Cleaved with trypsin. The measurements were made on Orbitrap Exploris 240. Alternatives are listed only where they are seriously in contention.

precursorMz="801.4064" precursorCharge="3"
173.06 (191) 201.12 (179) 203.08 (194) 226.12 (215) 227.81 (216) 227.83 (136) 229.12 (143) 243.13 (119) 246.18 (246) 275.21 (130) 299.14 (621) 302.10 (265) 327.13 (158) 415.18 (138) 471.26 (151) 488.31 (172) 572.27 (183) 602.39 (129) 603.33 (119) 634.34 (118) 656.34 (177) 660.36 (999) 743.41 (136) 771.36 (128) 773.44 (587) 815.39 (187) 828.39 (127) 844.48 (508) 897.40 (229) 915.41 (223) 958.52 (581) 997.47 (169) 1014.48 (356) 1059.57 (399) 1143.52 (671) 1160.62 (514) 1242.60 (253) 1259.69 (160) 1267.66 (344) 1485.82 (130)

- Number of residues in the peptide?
  Residues: 23.

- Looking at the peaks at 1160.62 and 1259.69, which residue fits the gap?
  For a gap of 99.07, the match is valine (V), with residue mass 99.07.

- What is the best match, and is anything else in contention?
  1) NKLDNAN[+0.9840]GSVEVTTNALGDEIVK | 98%

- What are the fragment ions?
  int. N[+0.9840]G = 173.06 | int. VT = 201.12 | b2-NH3+ = 226.12 | int. LD = 229.12 | int. EI = 243.13 | y2+ = 246.18 | int. GDE = 302.10 | int. LGDE = 415.18 | b4+ = 471.26 | y4+ = 488.31 | b11++ = 572.27 | y5+ = 603.33 | b6+ = 656.34 | y6+ = 660.36 | b7+ = 771.36 | y7+ = 773.44 | b16++ = 815.39 | b8+ = 828.39 | y8+ = 844.48 | b9-H2O+ = 897.40 | b9+ = 915.41 | y9+ = 958.52 | b10+ = 1014.48 | y10+ = 1059.57 | b11+ = 1143.52 | y11+ = 1160.62 | b12+ = 1242.60 | y12+ = 1259.69

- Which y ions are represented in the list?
  y2, y4, y5, y6, y7, y8, y9, y10, y11 and y12.

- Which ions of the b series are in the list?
  b4, b6, b7, b8, b9, b10, b11, b12 and b16.

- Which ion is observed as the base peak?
  At m/z 660.36: y6+, corresponding to the last 6 residues (GDEIVK), charge 1+.